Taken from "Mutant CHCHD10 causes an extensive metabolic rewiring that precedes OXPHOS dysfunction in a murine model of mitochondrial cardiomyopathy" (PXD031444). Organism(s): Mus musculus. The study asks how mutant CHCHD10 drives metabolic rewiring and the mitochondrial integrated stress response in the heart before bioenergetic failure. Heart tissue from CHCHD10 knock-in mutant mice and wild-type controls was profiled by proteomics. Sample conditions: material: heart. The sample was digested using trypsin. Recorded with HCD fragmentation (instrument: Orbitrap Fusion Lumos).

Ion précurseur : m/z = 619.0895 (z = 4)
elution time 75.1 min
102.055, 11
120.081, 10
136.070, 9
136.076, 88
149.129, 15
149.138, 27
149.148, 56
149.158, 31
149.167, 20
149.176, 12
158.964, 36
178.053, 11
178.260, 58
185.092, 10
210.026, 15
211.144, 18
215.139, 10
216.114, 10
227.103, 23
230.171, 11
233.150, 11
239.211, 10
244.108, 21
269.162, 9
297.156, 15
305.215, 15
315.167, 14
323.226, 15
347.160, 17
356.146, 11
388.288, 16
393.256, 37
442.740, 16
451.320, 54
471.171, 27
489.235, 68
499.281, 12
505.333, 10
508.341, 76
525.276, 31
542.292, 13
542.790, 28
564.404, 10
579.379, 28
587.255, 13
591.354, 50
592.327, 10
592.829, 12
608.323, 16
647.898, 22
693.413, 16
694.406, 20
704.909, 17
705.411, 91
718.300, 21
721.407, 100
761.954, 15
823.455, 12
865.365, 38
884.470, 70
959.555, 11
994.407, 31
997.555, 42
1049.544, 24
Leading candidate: (+304.21)-ESSIYLIGGSIPEEDAGK(+304.21), 99%
Molecular formula: C97[13C]14H179N21[15N]4O37; Monoisotopic mass: 2472.3245 Da; Share of listed intensity explained: 39%; Species: Mus musculus; Neutral mass: 2472.329 Da
Ion assignments: 451.320 -> y1 +K(+304.21) | 508.341 -> y2 +G | 579.379 -> y3 +A | 694.406 -> y4 +D | 823.455 -> y5 +E | 1049.544 -> y7 +PE | 525.276 -> y7(2+) | 608.323 -> b3 +(+304.21)-ESS | 721.407 -> b4 +I | 884.470 -> b5 +Y | 997.555 -> b6 +L | 693.413 -> a4 | 315.167 -> internal IGGS | 356.146 -> internal PEE | 471.171 -> internal PEED | 102.055 -> imm(E) | 136.076 -> imm(Y) | 305.215 -> intact tag